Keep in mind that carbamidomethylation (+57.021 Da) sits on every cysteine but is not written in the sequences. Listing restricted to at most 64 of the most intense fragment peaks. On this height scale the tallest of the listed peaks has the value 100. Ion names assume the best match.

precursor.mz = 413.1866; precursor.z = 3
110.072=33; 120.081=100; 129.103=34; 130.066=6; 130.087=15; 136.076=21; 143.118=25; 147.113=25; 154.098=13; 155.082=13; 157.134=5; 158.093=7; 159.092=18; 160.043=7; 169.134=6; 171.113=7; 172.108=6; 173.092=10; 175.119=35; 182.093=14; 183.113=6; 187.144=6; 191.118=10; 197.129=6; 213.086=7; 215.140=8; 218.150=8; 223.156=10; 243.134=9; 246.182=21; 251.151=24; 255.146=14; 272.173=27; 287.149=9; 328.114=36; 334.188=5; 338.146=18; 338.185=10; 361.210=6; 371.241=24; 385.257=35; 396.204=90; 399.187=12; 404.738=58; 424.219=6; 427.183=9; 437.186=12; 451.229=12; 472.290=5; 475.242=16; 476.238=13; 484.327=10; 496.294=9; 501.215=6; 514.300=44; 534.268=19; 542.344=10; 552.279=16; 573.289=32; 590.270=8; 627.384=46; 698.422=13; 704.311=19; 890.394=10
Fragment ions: 175.119 = y(1) +R, 338.185 = y(2) +Y, 475.242 = y(3) +H, 590.270 = y(4) +D, 704.311 = y(5) +N, 890.394 = y(6) +W, 158.093 = y(1)-NH3, 437.186 = y(6)-NH3 2+, 501.215 = y(7)-H2O 2+, 191.118 = a(2), 110.072 = H immonium, 120.081 = F immonium, 136.076 = Y immonium, 159.092 = W immonium
Peptide matches:
* FAEWNDHYR [very strong]
Modifications: none; Formula: C57H72N16O16; Precursor error: +5.4 ppm; Backbone bonds with an ion: 6 of 8; Neutral mass: 1236.538 Da; Residues the ladder does not order: F1-E3

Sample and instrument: The proteins had been digested by trypsin. Mass spectrometer: Orbitrap Fusion Lumos. Fragmentation method: HCD.